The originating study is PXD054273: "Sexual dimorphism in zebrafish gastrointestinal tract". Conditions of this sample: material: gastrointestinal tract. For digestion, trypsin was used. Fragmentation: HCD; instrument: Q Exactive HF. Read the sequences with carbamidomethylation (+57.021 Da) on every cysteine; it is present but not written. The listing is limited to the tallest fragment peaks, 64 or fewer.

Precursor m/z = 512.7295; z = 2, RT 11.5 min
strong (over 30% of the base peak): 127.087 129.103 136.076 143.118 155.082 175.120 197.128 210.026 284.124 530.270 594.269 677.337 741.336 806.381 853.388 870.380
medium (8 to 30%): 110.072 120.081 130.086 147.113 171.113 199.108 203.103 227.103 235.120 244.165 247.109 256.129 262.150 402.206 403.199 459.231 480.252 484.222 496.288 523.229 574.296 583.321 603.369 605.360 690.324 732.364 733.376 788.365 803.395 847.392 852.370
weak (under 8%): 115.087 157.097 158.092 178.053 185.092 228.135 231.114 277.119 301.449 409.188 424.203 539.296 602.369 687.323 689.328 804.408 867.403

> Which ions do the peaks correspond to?
175.12: y1 +R | 262.15: y2 +S | 409.19: y3 +M[Oxidation] | 523.23: y4 +N | 594.27: y5 +A | 741.34: y6 +F | 870.38: y7 +E | 484.22: y8^2+ +P | 155.08: b2 +GP | 284.12: b3 +E | 158.09: y1-NH3 | 459.23: y4-CH4SO | 530.27: y5-CH4SO | 677.34: y6-CH4SO | 806.38: y7-CH4SO | 852.37: y7-H2O | 127.09: a2 | 256.13: a3 | 120.08: Imm-F

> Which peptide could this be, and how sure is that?
GPEFANM[Oxidation]SR
Conf.: firm, 99%